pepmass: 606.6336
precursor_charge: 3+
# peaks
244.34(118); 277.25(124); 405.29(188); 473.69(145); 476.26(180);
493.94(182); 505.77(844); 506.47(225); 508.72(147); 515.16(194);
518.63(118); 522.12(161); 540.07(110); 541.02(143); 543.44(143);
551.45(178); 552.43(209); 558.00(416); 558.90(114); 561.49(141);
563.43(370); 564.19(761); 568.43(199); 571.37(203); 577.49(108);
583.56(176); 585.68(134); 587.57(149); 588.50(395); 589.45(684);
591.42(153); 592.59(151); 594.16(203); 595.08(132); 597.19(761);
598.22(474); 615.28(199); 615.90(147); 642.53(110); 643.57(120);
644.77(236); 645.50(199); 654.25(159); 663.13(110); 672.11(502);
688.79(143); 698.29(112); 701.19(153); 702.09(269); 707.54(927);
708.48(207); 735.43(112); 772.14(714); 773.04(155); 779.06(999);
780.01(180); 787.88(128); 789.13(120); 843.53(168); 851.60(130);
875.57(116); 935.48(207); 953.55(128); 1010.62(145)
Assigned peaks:
508.72,y9(2+)
558.00,y10(2+)
672.11,y12(2+)
707.54,y13(2+)
772.14,y14(2+)
564.19,y15(3+)
405.29,b4
476.26,b5
589.45,b6
645.50,b12(2+)
702.09,b13(2+)
571.37,b6-H2O
Best hit: AGFEAIDVHM[+15.9949]SDILAGR 0.98
PTMs: oxidation on M10; Theoretical neutral mass: 1816.8778 Da; Error: +0.7 ppm; Bond coverage: 9 of 16; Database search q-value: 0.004; Observed mass: 1816.879 Da; Stretches of unproven order: A1-G2, H9-D12, L14-R17

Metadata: Species listed for the study: Bathymodiolus thermophilus and Bathymodiolus azoricus. Recorded for this sample: material: gill tissue. Proteins were proteolysed with trypsin. Fragment tolerance: 0.5 m/z.